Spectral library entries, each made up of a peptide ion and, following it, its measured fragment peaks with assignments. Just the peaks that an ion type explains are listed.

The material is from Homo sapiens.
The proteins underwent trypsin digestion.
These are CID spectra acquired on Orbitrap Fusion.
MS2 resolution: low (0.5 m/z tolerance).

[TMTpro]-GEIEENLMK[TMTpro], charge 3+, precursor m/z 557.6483
- mass 405.32 ab 0.036 annotation y4++
- mass 451.32 ab 0.384 annotation y1
- mass 452.31 ab 0.060 annotation y1 isotope
- mass 488.82 ab 0.266 annotation b6++
- mass 545.25 ab 1.000 annotation b7++
- mass 551.95 ab 0.167 annotation precursor-H2O+++
- mass 564.30 ab 0.084 annotation y2-H2O
- mass 582.35 ab 0.581 annotation y2
- mass 583.33 ab 0.102 annotation y2 isotope
- mass 611.01 ab 0.466 annotation b8++
- mass 655.53 ab 0.025 annotation y8++
- mass 733.41 ab 0.038 annotation b4
- mass 862.45 ab 0.026 annotation b5
- mass 976.54 ab 0.065 annotation b6
- mass 977.44 ab 0.026 annotation b6 isotope
Match confidence: 0.98

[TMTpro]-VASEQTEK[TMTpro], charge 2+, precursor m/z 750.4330
- mass 376.30 ab 0.228 annotation a1
- mass 404.28 ab 0.664 annotation b1
- mass 405.14 ab 0.079 annotation b1 isotope
- mass 451.32 ab 0.568 annotation y1
- mass 475.33 ab 0.274 annotation b2
- mass 562.40 ab 0.153 annotation b3
- mass 580.36 ab 0.167 annotation y2
- mass 673.36 ab 0.101 annotation b4-H2O
- mass 681.42 ab 0.340 annotation y3
- mass 682.52 ab 0.083 annotation y3 isotope
- mass 691.45 ab 0.342 annotation b4
- mass 692.42 ab 0.086 annotation b4 isotope
- mass 741.59 ab 0.829 annotation precursor-H2O++
- mass 792.48 ab 0.127 annotation y4-NH3
- mass 809.46 ab 0.277 annotation y4
- mass 819.48 ab 0.258 annotation b5
- mass 820.41 ab 0.098 annotation b5 isotope
- mass 920.54 ab 0.209 annotation b6
- mass 938.54 ab 0.166 annotation y5
- mass 1025.60 ab 0.415 annotation y6
- mass 1026.60 ab 0.104 annotation y6 isotope
- mass 1049.54 ab 0.374 annotation b7
- mass 1050.56 ab 0.156 annotation b7 isotope
- mass 1096.59 ab 1.000 annotation y7
- mass 1097.65 ab 0.370 annotation y7 isotope
Match confidence: 0.99

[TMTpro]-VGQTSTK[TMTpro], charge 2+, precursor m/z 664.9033
- mass 376.27 ab 0.170 annotation a1
- mass 404.30 ab 0.709 annotation b1
- mass 433.41 ab 0.115 annotation a2 or y1-H2O
- mass 451.35 ab 0.273 annotation y1
- mass 461.32 ab 0.192 annotation b2
- mass 552.35 ab 0.161 annotation y2
- mass 589.37 ab 0.262 annotation b3
- mass 639.40 ab 0.279 annotation y3
- mass 640.21 ab 0.099 annotation y3 isotope
- mass 655.64 ab 1.000 annotation precursor-H2O++
- mass 690.43 ab 0.270 annotation b4
- mass 740.50 ab 0.323 annotation y4
- mass 741.40 ab 0.080 annotation y4 isotope
- mass 777.41 ab 0.148 annotation b5
- mass 868.48 ab 0.118 annotation y5
- mass 878.53 ab 0.152 annotation b6
- mass 925.55 ab 0.864 annotation y6
- mass 926.46 ab 0.261 annotation y6 isotope
Match confidence: 0.99

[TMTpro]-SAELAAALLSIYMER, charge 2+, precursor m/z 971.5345
- mass 392.35 ab 0.306 annotation b1
- mass 592.33 ab 0.752 annotation b3
- mass 705.43 ab 0.492 annotation b4
- mass 776.39 ab 0.536 annotation b5
- mass 798.41 ab 0.368 annotation y6
- mass 847.40 ab 1.000 annotation b6
- mass 911.50 ab 0.568 annotation y7
- mass 918.56 ab 0.613 annotation b7
- mass 962.41 ab 0.591 annotation precursor-H2O++
- mass 1024.58 ab 0.947 annotation y8
- mass 1031.47 ab 0.718 annotation b8
- mass 1095.62 ab 0.452 annotation y9
- mass 1144.82 ab 0.321 annotation b9
- mass 1145.75 ab 0.229 annotation b9 isotope
- mass 1166.55 ab 0.811 annotation y10
- mass 1167.68 ab 0.294 annotation y10 isotope
- mass 1231.82 ab 0.349 annotation b10
- mass 1237.74 ab 0.695 annotation y11
- mass 1326.78 ab 0.263 annotation b11-H2O
- mass 1350.74 ab 0.690 annotation y12
- mass 1351.82 ab 0.301 annotation y12 isotope
- mass 1479.89 ab 0.353 annotation y13
- mass 1550.83 ab 0.472 annotation y14
- mass 1767.85 ab 0.292 annotation b14
Match confidence: 0.99

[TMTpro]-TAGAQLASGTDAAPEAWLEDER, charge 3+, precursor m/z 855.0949
- mass 419.20 ab 0.079 annotation y3
- mass 548.28 ab 0.153 annotation y4
- mass 573.01 ab 0.203 annotation y9++
- mass 582.00 ab 0.105 annotation b10++
- mass 605.41 ab 0.036 annotation b4
- mass 608.59 ab 0.112 annotation y10++
- mass 630.53 ab 0.086 annotation b11-H2O++
- mass 639.50 ab 0.107 annotation b11++
- mass 661.35 ab 0.133 annotation y5
- mass 662.43 ab 0.049 annotation y5 isotope
- mass 666.15 ab 0.144 annotation b12-H2O++
- mass 675.08 ab 0.558 annotation b12++
- mass 701.48 ab 0.319 annotation y12++
- mass 710.37 ab 0.538 annotation b13++
- mass 733.46 ab 0.146 annotation b5
- mass 846.58 ab 0.256 annotation b6
- mass 917.56 ab 0.279 annotation b7
- mass 952.22 ab 0.175 annotation b17++
- mass 1004.61 ab 0.039 annotation b8
- mass 1008.94 ab 0.173 annotation b18++
- mass 1144.59 ab 1.000 annotation y9
- mass 1145.57 ab 0.516 annotation y9 isotope
- mass 1215.61 ab 0.170 annotation y10
- mass 1216.63 ab 0.085 annotation y10 isotope
- mass 1286.66 ab 0.062 annotation y11
- mass 1287.68 ab 0.034 annotation y11 isotope
- mass 1401.71 ab 0.041 annotation y12
- mass 1419.81 ab 0.132 annotation b13
- mass 1420.76 ab 0.099 annotation b13 isotope
Match confidence: 0.99